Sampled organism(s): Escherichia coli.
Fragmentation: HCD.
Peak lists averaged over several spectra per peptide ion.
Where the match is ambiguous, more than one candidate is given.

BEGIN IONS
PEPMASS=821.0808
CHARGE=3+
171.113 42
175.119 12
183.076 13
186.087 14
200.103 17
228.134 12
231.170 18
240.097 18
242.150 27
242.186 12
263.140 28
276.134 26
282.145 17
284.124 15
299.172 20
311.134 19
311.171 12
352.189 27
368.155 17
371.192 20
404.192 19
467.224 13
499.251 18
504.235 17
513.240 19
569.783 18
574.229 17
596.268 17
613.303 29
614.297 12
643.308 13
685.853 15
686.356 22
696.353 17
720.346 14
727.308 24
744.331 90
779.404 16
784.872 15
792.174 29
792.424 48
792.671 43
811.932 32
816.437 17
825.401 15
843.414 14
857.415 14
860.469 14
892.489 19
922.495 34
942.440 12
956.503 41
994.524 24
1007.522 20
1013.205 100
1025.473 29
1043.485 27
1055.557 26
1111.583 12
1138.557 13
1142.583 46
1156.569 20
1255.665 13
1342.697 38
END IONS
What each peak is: 231.170: y2 +VL, 171.113: b2 +AV, 242.150: b3 +A, 371.192: b4 +E, 499.251: b6 +GA, 744.331: b8 +NM, 942.440: b10 +PT, 1043.485: b11 +T, 1156.569: b12 +I, 596.268: b7-17, 727.308: b8-17, 1025.473: b11-18, 1138.557: b12-18, 228.134: int(AGV), 404.192: int(FQQ)
Likeliest peptide: AVAEGANMPTTIEATELFQQAGVL (90%)
Mods: none
Molecular formula: C107H173N27O37S
Theoretical neutral mass: 2460.2206 Da
Share of listed intensity explained: 26%
Backbone bonds with an ion: 9 of 23
From protein: NADP-specific glutamate dehydrogenase (gdhA, P00370)
Species: Escherichia coli